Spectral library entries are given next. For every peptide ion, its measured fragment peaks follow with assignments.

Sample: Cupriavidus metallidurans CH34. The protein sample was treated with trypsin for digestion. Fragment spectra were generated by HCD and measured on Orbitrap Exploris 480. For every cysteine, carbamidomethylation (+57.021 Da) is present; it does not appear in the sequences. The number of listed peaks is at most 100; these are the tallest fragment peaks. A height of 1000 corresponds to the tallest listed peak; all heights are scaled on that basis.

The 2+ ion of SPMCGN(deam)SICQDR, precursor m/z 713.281
Mz:152.056 | h:109; Mz:153.102 | h:98; Mz:157.097 | h:369 | annotation:a(2); Mz:171.149 | h:196; Mz:173.128 | h:761
Mz:175.119 | h:220 | annotation:y(1); Mz:185.092 | h:256 | annotation:b(2); Mz:199.144 | h:134; Mz:201.104 | h:84; Mz:201.123 | h:1000
Mz:218.150 | h:145; Mz:226.118 | h:38; Mz:229.100 | h:69; Mz:255.170 | h:86; Mz:273.693 | h:39
Mz:298.123 | h:97 | annotation:b(3)-H2O; Mz:300.191 | h:511; Mz:315.167 | h:44; Mz:316.130 | h:46 | annotation:b(3); Mz:333.083 | h:46 | annotation:int(CGN(deam))
Mz:333.176 | h:49; Mz:380.148 | h:41; Mz:403.141 | h:61; Mz:461.272 | h:144; Mz:513.737 | h:43
Mz:514.239 | h:52; Mz:529.048 | h:38; Mz:578.232 | h:129 | annotation:y(4); Mz:579.244 | h:46; Mz:646.264 | h:44
Mz:647.335 | h:117; Mz:695.294 | h:42; Mz:776.372 | h:43; Mz:778.352 | h:259 | annotation:y(6); Mz:809.332 | h:103
Mz:863.414 | h:261; Mz:880.374 | h:68; Mz:893.377 | h:112 | annotation:y(7); Mz:908.400 | h:53; Mz:950.400 | h:536 | annotation:y(8)
Mz:1007.475 | h:60; Mz:1008.457 | h:73; Mz:1026.470 | h:467; Mz:1037.296 | h:42; Mz:1093.414 | h:90 | annotation:y(9)-NH3
Mz:1110.428 | h:629 | annotation:y(9); Mz:1125.544 | h:237; Mz:1224.606 | h:147; Mz:1241.458 | h:293 | annotation:y(10); Mz:1242.487 | h:144
Match confidence: 99%

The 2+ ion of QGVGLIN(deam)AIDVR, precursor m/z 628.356
Mz:136.076 | h:89; Mz:141.102 | h:35; Mz:143.118 | h:36; Mz:147.112 | h:45; Mz:155.118 | h:53
Mz:157.098 | h:52; Mz:158.093 | h:52 | annotation:a(2); Mz:159.092 | h:55; Mz:168.076 | h:33 | annotation:b(2)-H2O; Mz:169.097 | h:44
Mz:169.133 | h:73; Mz:173.128 | h:1000; Mz:175.118 | h:134 | annotation:y(1); Mz:177.102 | h:40; Mz:183.113 | h:57
Mz:183.149 | h:28; Mz:185.128 | h:32; Mz:186.087 | h:99 | annotation:b(2); Mz:188.071 | h:89; Mz:197.128 | h:59
Mz:199.181 | h:25; Mz:201.123 | h:303; Mz:205.098 | h:75; Mz:227.176 | h:32; Mz:228.134 | h:28
Mz:230.113 | h:37; Mz:233.132 | h:50; Mz:240.103 | h:26; Mz:240.134 | h:59; Mz:247.129 | h:74
Mz:255.171 | h:42; Mz:257.161 | h:99 | annotation:a(3); Mz:258.143 | h:190; Mz:268.129 | h:90 | annotation:b(3)-NH3; Mz:268.165 | h:52
Mz:269.123 | h:44; Mz:270.107 | h:28; Mz:274.188 | h:303 | annotation:y(2); Mz:285.156 | h:128 | annotation:b(3); Mz:289.161 | h:33
Mz:297.119 | h:36; Mz:297.156 | h:69; Mz:304.164 | h:49; Mz:312.194 | h:28; Mz:314.182 | h:85
Mz:324.166 | h:26 | annotation:b(4)-H2O; Mz:325.149 | h:86 | annotation:b(4)-NH3; Mz:328.233 | h:37; Mz:329.184 | h:26; Mz:351.203 | h:28
Mz:356.233 | h:41; Mz:368.192 | h:51; Mz:384.225 | h:38; Mz:386.205 | h:51; Mz:396.226 | h:25
Mz:403.193 | h:33; Mz:410.240 | h:62; Mz:413.253 | h:123; Mz:427.268 | h:81 | annotation:a(5); Mz:435.196 | h:28
Mz:438.239 | h:30 | annotation:b(5)-NH3; Mz:440.254 | h:25; Mz:455.262 | h:65 | annotation:b(5); Mz:457.277 | h:26; Mz:467.261 | h:41
Mz:481.313 | h:27; Mz:526.336 | h:59; Mz:569.344 | h:49; Mz:573.335 | h:116 | annotation:y(5); Mz:602.353 | h:31
Mz:616.340 | h:51; Mz:619.344 | h:30 | annotation:prec-H2O^2; Mz:619.840 | h:39 | annotation:prec-NH3^2; Mz:637.401 | h:40; Mz:639.414 | h:25
Mz:652.375 | h:48; Mz:661.319 | h:45; Mz:666.380 | h:25; Mz:672.397 | h:53; Mz:673.392 | h:42
Mz:682.422 | h:48; Mz:688.361 | h:177 | annotation:y(6); Mz:697.405 | h:56; Mz:715.416 | h:30; Mz:765.457 | h:48
Mz:772.464 | h:31; Mz:774.395 | h:42; Mz:801.440 | h:102 | annotation:y(7); Mz:802.456 | h:71; Mz:810.480 | h:72
Mz:816.449 | h:45; Mz:897.511 | h:25 | annotation:y(8)-NH3; Mz:903.447 | h:34; Mz:914.514 | h:44; Mz:916.458 | h:28
Mz:940.432 | h:29; Mz:953.555 | h:29; Mz:954.545 | h:25; Mz:971.545 | h:102 | annotation:y(9); Mz:997.477 | h:31
Match confidence: 99%

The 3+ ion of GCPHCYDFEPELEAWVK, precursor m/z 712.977
Mz:159.092 | h:341 | annotation:immonium W; Mz:175.118 | h:312; Mz:183.282 | h:184; Mz:190.065 | h:201 | annotation:a(2); Mz:199.108 | h:539 | annotation:int(EP-CO)
Mz:207.124 | h:216 | annotation:int(PH-CO); Mz:218.059 | h:328 | annotation:b(2); Mz:227.103 | h:560 | annotation:int(EP); Mz:235.118 | h:710 | annotation:int(PH); Mz:246.180 | h:225 | annotation:y(2)
Mz:286.156 | h:197 | annotation:int(WV); Mz:314.168 | h:218; Mz:319.427 | h:189; Mz:357.197 | h:203; Mz:419.232 | h:186
Mz:432.253 | h:250 | annotation:y(3); Mz:469.233 | h:305 | annotation:int(EPEL); Mz:486.265 | h:910 | annotation:y(8)^2; Mz:487.258 | h:222; Mz:499.851 | h:181
Mz:503.298 | h:276 | annotation:y(4); Mz:518.305 | h:221; Mz:540.267 | h:362 | annotation:int(PELEA); Mz:632.342 | h:384 | annotation:y(5); Mz:673.240 | h:804 | annotation:int(PHCYD)
Mz:695.409 | h:422; Mz:726.345 | h:290 | annotation:int(PELEAW); Mz:745.427 | h:738 | annotation:y(6); Mz:770.386 | h:206; Mz:820.325 | h:225
Mz:874.467 | h:553 | annotation:y(7); Mz:890.274 | h:375; Mz:891.313 | h:253; Mz:949.352 | h:398; Mz:971.530 | h:1000 | annotation:y(8)
Mz:972.518 | h:341; Mz:1014.926 | h:198; Mz:1037.366 | h:297 | annotation:b(8); Mz:1166.410 | h:268 | annotation:b(9); Mz:2163.227 | h:203
Match confidence: 99%

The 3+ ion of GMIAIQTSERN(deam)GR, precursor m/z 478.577
Mz:157.133 | h:272; Mz:158.092 | h:252 | annotation:y(1)-NH3; Mz:161.075 | h:237 | annotation:a(2); Mz:171.113 | h:216; Mz:173.128 | h:541
Mz:175.119 | h:755 | annotation:y(1); Mz:177.102 | h:195; Mz:183.112 | h:147; Mz:185.128 | h:171; Mz:185.165 | h:124
Mz:186.088 | h:96; Mz:186.124 | h:123; Mz:187.144 | h:783; Mz:189.069 | h:238 | annotation:b(2); Mz:191.118 | h:588
Mz:197.105 | h:115; Mz:197.127 | h:569; Mz:199.180 | h:162; Mz:201.086 | h:99; Mz:201.123 | h:169
Mz:212.103 | h:94; Mz:215.139 | h:592; Mz:219.112 | h:372; Mz:221.128 | h:1000; Mz:225.099 | h:179
Mz:225.124 | h:125; Mz:228.134 | h:360; Mz:232.141 | h:627 | annotation:y(2); Mz:234.145 | h:354; Mz:242.148 | h:110
Mz:247.108 | h:261; Mz:249.093 | h:91; Mz:258.145 | h:91; Mz:275.105 | h:117; Mz:296.670 | h:166
Mz:297.164 | h:122; Mz:302.157 | h:125; Mz:328.165 | h:375; Mz:329.151 | h:92; Mz:345.223 | h:422
Mz:347.167 | h:160 | annotation:y(3); Mz:348.160 | h:127; Mz:352.678 | h:160; Mz:361.192 | h:200; Mz:363.205 | h:88
Mz:365.183 | h:164; Mz:367.197 | h:235; Mz:370.195 | h:151; Mz:371.683 | h:415; Mz:405.713 | h:399
Mz:414.234 | h:188; Mz:414.722 | h:103; Mz:415.230 | h:89; Mz:417.259 | h:99; Mz:428.226 | h:161
Mz:437.234 | h:177; Mz:447.232 | h:259; Mz:448.219 | h:89; Mz:462.234 | h:95; Mz:464.254 | h:232
Mz:469.737 | h:125; Mz:474.728 | h:174 | annotation:y(8)^2; Mz:482.280 | h:561; Mz:500.280 | h:125; Mz:517.311 | h:263
Mz:518.269 | h:569; Mz:531.270 | h:438 | annotation:y(9)^2; Mz:547.295 | h:107; Mz:566.789 | h:667 | annotation:y(10)^2; Mz:571.787 | h:102
Mz:610.347 | h:333; Mz:614.323 | h:132; Mz:615.305 | h:89; Mz:623.336 | h:293 | annotation:y(11)^2; Mz:623.829 | h:214
Mz:631.341 | h:100; Mz:632.335 | h:565; Mz:649.340 | h:108; Mz:650.349 | h:124; Mz:655.327 | h:230
Mz:691.379 | h:123; Mz:702.357 | h:119; Mz:704.340 | h:95; Mz:709.349 | h:611; Mz:712.346 | h:101
Mz:713.341 | h:144; Mz:731.398 | h:350; Mz:739.385 | h:663; Mz:742.357 | h:533; Mz:745.367 | h:164
Mz:775.381 | h:218; Mz:793.398 | h:90; Mz:803.371 | h:96 | annotation:y(7)-NH3; Mz:810.419 | h:355; Mz:828.433 | h:110
Mz:845.446 | h:89; Mz:856.409 | h:131; Mz:858.457 | h:89; Mz:901.437 | h:172; Mz:945.495 | h:152
Match confidence: 99%

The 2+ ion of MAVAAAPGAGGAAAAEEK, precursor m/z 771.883
Mz:155.183 | h:61; Mz:171.112 | h:105 | annotation:int(AV); Mz:172.107 | h:72; Mz:175.089 | h:145 | annotation:a(2); Mz:175.120 | h:78
Mz:200.137 | h:67; Mz:203.085 | h:419 | annotation:b(2); Mz:242.150 | h:150 | annotation:int(AVA); Mz:274.122 | h:151; Mz:285.156 | h:162 | annotation:int(AAAA)
Mz:302.154 | h:186 | annotation:b(3); Mz:313.187 | h:152 | annotation:int(AVAA); Mz:328.169 | h:146; Mz:345.160 | h:271; Mz:364.654 | h:63
Mz:373.190 | h:162 | annotation:b(4); Mz:384.225 | h:112; Mz:399.207 | h:141; Mz:411.206 | h:81; Mz:416.191 | h:144
Mz:444.226 | h:144 | annotation:b(5); Mz:482.235 | h:132; Mz:498.096 | h:57; Mz:514.748 | h:81 | annotation:y(12)^2; Mz:547.271 | h:63 | annotation:y(5)
Mz:553.271 | h:163; Mz:599.383 | h:68; Mz:618.312 | h:140 | annotation:y(6); Mz:624.307 | h:182; Mz:631.324 | h:87
Mz:659.317 | h:582; Mz:744.412 | h:311; Mz:753.353 | h:125; Mz:803.398 | h:186 | annotation:y(9); Mz:804.380 | h:72
Mz:931.457 | h:138 | annotation:y(11); Mz:973.429 | h:71; Mz:1010.499 | h:74 | annotation:y(12)-H2O; Mz:1028.500 | h:1000 | annotation:y(12); Mz:1099.526 | h:131 | annotation:y(13)
Mz:1100.544 | h:77; Mz:1170.577 | h:85 | annotation:y(14); Mz:1284.603 | h:82
Match confidence: 99%